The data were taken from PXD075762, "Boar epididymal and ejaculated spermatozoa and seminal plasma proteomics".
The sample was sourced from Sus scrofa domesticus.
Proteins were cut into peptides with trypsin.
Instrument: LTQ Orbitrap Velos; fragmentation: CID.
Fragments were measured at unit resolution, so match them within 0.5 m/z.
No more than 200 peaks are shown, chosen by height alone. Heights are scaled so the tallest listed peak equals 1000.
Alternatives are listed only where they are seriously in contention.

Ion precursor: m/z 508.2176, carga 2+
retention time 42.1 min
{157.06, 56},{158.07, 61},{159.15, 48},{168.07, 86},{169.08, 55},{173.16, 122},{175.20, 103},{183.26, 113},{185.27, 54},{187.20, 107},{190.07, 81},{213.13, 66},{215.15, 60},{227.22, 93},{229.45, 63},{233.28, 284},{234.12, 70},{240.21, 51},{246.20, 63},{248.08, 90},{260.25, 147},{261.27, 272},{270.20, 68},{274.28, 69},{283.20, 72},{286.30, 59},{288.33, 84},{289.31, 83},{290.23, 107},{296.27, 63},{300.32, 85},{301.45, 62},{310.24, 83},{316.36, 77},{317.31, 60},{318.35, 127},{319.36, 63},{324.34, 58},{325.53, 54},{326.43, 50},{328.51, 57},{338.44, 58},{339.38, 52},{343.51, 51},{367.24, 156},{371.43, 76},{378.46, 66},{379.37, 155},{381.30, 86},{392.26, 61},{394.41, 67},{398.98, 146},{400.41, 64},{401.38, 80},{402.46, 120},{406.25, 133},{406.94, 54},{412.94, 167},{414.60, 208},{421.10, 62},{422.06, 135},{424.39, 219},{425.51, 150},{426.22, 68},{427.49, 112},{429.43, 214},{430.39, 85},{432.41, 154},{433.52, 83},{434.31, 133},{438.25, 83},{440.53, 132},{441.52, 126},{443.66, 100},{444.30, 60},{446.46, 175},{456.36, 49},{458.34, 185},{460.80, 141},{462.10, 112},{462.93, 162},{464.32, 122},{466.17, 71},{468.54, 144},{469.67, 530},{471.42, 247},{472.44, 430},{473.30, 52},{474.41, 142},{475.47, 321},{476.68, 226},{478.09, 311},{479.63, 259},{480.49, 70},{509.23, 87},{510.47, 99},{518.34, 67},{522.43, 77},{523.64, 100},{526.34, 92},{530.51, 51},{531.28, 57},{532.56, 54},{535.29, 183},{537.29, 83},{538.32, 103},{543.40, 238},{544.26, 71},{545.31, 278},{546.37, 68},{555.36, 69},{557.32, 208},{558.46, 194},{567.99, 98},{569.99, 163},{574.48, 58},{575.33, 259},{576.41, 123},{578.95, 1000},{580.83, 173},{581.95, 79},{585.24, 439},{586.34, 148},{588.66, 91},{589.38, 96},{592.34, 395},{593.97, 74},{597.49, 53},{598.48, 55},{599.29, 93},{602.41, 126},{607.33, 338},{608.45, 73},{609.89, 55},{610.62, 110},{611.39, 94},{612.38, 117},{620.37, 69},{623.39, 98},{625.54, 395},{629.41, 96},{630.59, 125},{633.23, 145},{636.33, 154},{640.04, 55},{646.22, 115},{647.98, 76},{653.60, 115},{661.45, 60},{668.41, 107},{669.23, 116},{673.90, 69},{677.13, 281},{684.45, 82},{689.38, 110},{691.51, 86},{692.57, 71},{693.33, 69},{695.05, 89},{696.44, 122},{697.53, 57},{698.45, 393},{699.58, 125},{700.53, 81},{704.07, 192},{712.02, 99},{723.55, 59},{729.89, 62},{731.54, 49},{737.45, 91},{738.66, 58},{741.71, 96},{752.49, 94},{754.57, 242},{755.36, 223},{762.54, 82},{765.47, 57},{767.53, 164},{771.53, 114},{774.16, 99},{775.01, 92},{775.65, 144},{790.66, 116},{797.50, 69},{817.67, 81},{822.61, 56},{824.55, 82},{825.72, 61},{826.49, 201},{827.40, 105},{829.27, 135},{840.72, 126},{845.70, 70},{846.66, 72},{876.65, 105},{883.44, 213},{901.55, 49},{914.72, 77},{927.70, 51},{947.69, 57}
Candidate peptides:
* FIYGGC[+57.0215]QGN | 0.99
PTMs: carbamidomethylation on C6 | Elemental formula: C44H62N12O14S | Mass error: -2.2 ppm | Explained intensity: 13% | Bond coverage: 7 of 8 | Neutral mass: 1014.421 Da | Stretches of unproven order: F1-I2
Peaks accounted for:
y4	478.09
y5 +G	535.29
y6 +G	592.34
y7 +Y	755.36
b2 +FI	261.27
b3 +Y	424.39
b5 +GG	538.32
b6 +C[+57.0215]	698.45
b7 +Q	826.49
b8 +G	883.44
y2-NH3	173.16
a2	233.28
b6 13C	699.58
b7 13C	827.40